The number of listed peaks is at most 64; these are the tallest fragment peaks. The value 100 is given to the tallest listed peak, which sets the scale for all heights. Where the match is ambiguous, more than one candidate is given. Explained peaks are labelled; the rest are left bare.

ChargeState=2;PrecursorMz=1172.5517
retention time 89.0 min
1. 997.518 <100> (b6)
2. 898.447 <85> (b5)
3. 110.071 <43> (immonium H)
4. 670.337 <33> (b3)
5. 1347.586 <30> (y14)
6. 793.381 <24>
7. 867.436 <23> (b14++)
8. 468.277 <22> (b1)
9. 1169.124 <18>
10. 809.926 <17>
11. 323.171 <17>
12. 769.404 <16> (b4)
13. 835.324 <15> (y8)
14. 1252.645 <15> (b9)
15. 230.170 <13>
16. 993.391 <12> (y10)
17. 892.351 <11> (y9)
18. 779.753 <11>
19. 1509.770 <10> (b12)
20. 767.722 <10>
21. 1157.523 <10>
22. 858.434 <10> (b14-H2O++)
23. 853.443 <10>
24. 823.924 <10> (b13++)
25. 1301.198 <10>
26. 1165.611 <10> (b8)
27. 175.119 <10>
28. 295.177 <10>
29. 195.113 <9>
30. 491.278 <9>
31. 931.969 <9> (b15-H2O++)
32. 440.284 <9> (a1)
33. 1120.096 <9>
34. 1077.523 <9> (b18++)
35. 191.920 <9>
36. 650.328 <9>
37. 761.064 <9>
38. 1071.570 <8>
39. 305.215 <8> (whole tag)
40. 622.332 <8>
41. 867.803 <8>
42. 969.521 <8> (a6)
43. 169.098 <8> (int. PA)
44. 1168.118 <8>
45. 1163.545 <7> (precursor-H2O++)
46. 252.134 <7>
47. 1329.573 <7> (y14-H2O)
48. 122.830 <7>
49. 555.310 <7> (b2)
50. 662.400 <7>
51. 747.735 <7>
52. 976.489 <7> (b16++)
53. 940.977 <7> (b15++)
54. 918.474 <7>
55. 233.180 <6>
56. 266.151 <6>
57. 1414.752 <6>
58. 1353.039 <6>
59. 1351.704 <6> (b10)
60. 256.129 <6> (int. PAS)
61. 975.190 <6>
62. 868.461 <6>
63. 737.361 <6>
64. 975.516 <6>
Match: (tmtpro)-YSDVEVPASVTGHSFASDGD
Match probability: 99%
PTMs: a TMTpro tag on the N-terminus
Chemical formula: C95[13C]7H151N23[15N]2O38
Calculated mass: 2343.0827 Da
Matched intensity: 62%
From protein: Alpha-adducin (Add1, Q9QYC0)
Organism: Mus musculus

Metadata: Species of origin: Mus musculus. Digestion of the proteins employed trypsin. Spectra were acquired by HCD fragmentation; the instrument was Orbitrap Fusion.